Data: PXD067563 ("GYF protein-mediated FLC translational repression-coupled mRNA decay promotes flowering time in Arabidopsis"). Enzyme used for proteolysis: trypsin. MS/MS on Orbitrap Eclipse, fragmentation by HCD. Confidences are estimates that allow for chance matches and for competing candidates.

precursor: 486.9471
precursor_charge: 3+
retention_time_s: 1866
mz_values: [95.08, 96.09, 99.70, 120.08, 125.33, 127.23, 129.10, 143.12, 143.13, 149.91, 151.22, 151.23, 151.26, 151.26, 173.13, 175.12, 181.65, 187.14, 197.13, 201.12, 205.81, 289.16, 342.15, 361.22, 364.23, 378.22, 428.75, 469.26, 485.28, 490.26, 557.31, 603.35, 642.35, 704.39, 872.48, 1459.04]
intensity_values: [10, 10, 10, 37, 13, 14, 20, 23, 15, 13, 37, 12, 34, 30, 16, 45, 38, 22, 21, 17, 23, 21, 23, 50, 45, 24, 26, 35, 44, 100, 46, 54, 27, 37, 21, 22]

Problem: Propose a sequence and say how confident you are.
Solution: {"KIRDEITIEVSR": "secure, 99%"}

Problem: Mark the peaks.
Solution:
175.12 → y1
361.22 → y3
378.22 → b6++
428.75 → b7++
490.26 → y4
603.35 → y5
642.35 → b5
704.39 → y6

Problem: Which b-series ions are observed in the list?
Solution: b5, b6 and b7.